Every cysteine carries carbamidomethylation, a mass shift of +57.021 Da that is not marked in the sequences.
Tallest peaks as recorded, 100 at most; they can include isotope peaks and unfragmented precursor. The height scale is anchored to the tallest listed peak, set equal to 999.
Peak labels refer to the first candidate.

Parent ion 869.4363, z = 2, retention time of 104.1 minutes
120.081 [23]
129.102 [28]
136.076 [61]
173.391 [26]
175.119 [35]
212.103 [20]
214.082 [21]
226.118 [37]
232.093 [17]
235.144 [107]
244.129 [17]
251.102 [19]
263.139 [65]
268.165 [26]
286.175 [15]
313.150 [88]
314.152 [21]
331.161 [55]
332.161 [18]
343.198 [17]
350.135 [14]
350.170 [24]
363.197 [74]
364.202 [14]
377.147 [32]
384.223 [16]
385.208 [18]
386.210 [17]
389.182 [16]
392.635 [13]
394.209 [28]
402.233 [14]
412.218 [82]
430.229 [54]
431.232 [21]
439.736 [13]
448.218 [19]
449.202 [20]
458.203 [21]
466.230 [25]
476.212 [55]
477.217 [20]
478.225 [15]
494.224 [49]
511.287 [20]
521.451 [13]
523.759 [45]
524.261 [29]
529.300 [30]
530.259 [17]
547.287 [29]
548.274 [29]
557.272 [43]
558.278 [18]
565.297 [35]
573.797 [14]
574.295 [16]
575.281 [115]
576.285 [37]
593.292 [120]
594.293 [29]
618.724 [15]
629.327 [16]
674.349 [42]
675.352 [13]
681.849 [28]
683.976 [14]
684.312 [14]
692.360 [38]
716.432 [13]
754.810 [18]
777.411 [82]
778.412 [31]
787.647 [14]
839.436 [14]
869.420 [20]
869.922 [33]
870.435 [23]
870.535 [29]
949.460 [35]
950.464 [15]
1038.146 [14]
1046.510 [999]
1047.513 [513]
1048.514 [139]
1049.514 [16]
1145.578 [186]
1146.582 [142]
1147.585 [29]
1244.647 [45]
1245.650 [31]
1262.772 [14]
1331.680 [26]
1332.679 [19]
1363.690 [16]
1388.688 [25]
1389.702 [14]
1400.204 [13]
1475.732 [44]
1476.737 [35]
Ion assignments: 136.08 Y immonium; 175.12 y1; 214.08 int(SGS-H2O); 226.12 int(GSV-H2O); 232.09 int(SGS); 235.14 a2; 244.13 int(GSV); 251.10 int(YS); 263.14 b2; 268.17 int(SVV-H2O); 286.18 int(SVV); 331.16 int(SGSV); 332.16 int(SGSV) 13C; 343.20 int(GSVV); 350.17 b3; 363.20 y3; 364.20 y3 13C; 389.18 b4-H2O; 466.23 y9-H2O 2+; 476.21 b5-H2O; 477.22 b5-H2O 13C; 494.22 b5; 523.76 y10 2+; 524.26 y10 2+ 13C; 565.30 a6; 575.28 b6-H2O; 576.29 b6-H2O 13C; 593.29 b6; 594.29 b6 13C; 674.35 b7-H2O; 675.35 b7-H2O 13C; 692.36 b7; 777.41 y7; 778.41 y7 13C; 949.46 y9; 950.46 y9 13C; 1046.51 y10; 1047.51 y10 13C; 1048.51 y10 13C2; 1049.51 y10 13C3; 1145.58 y11; 1146.58 y11 13C; 1147.59 y11 13C2; 1244.65 y12; 1245.65 y12 13C; 1331.68 y13; 1332.68 y13 13C; 1475.73 y15; 1476.74 y15 13C
Candidates: {"VYSGSVVPGDSVLDSTR": "99%"}
Mods: none | Chemical formula: C74H120N20O28 | Calculated mass: 1736.8581 Da | Explained intensity: 76% | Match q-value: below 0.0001

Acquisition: The sample: organism: human gut microbiota; material: fecal microbes (stool). Enzymatic digestion was performed using trypsin. Setup: Orbitrap Fusion, HCD.